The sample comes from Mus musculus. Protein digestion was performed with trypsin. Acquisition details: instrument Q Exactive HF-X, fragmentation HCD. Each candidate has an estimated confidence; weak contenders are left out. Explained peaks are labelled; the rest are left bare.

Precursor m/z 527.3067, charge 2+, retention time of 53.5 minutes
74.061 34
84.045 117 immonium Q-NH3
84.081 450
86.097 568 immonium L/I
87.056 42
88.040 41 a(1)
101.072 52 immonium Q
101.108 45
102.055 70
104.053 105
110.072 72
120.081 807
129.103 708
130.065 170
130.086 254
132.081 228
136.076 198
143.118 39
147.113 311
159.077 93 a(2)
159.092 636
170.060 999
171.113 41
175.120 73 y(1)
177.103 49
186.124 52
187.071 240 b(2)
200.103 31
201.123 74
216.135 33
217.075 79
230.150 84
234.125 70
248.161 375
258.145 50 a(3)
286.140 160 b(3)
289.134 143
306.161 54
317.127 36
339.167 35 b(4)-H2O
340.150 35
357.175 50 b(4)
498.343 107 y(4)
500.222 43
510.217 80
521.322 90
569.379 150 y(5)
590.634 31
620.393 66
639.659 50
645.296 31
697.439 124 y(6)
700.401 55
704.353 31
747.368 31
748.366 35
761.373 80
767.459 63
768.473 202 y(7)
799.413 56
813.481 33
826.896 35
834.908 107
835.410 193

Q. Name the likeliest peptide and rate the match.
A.
1. DAVAQAPLLR (confidence 0.99)